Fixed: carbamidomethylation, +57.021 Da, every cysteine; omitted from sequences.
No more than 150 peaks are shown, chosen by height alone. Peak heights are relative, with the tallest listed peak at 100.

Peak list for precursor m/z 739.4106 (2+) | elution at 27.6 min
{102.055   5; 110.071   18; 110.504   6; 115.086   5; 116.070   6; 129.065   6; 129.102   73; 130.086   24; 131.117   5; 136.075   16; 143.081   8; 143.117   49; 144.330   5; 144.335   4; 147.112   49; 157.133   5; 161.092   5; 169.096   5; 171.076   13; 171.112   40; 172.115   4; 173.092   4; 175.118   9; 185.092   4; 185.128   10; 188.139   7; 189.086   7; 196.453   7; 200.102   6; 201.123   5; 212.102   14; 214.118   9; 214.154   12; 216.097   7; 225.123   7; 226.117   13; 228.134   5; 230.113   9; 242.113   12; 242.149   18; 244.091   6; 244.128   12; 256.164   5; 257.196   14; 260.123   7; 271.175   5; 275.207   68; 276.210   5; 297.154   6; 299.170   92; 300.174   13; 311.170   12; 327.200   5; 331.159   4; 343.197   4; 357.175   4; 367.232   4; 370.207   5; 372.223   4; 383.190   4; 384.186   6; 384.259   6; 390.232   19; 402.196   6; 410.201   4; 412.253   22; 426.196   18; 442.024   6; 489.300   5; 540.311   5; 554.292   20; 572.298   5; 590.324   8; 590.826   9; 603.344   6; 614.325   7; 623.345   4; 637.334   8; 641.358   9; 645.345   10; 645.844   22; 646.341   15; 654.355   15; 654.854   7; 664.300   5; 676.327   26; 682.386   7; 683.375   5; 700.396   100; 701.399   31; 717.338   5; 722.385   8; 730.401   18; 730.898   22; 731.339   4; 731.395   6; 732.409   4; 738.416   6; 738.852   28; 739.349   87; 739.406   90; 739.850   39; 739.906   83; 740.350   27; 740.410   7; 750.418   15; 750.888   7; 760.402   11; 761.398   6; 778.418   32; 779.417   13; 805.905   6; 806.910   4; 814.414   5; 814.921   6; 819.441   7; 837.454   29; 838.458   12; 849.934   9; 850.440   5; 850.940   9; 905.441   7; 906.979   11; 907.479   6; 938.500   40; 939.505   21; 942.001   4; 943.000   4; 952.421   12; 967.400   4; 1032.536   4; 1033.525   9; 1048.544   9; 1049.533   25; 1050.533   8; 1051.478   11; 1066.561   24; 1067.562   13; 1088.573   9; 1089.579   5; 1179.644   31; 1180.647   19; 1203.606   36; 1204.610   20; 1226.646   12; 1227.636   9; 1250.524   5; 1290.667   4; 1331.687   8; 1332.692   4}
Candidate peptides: {"GLQLQTHPNVDKK": "99%"}
Modifications: none
Formula: C64H108N20O20
Monoisotopic mass: 1476.8049 Da
Species: Sparus aurata
Interpreted peaks: 147.112: y1, 275.207: y2, 390.232: y3, 489.300: y4, 603.344: y5, 700.396: y6, 837.454: y7, 938.500: y8, 1066.561: y9, 1179.644: y10, 590.324: y10^2, 654.355: y11^2, 171.112: b2, 299.170: b3, 412.253: b4, 540.311: b5, 641.358: b6, 778.418: b7, 1088.573: b10, 1203.606: b11, 129.102: y1-H2O, 130.086: y1-NH3, 257.196: y2-H2O, 372.223: y3-H2O, 682.386: y6-H2O, 683.375: y6-NH3, 819.441: y7-H2O, 1048.544: y9-H2O, 1049.533: y9-NH3, 1290.667: y11-NH3, 645.345: y11-H2O^2, 645.844: y11-NH3^2, 623.345: b6-H2O, 760.402: b7-H2O, 143.117: a2, 271.175: a3, 384.259: a4, 750.418: a7, 730.401: precursor-H2O^2, 730.898: precursor-NH3^2, 739.406: precursor^2, 212.102: internal PN, 214.118: internal NV, 214.154: internal LQ-CO, 230.113: internal QT, 242.149: internal LQ, 244.128: internal DK, 311.170: internal PNV, 343.197: internal LQT, 370.207: internal QLQ, 426.196: internal PNVD, 554.292: internal PNVDK, 110.071: immonium H, 172.115: b2 iso1, 276.210: y2 iso1, 300.174: b3 iso1, 590.826: y10^2 iso1, 646.341: y11-NH3^2 iso1, 654.854: y11^2 iso1, 701.399: y6 iso1, 731.395: precursor-NH3^2 iso1, 739.906: precursor^2 iso1, 740.410: precursor^2 iso2, 779.417: b7 iso1, 838.458: y7 iso1, 939.505: y8 iso1, 1050.533: y9-NH3 iso1, 1067.562: y9 iso1, 1089.579: b10 iso1, 1180.647: y10 iso1, 1204.610: b11 iso1

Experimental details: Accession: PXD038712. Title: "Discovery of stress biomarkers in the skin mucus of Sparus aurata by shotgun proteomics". The sample was taken from Sparus aurata. Digestion: trypsin. Spectrometer: Q Exactive.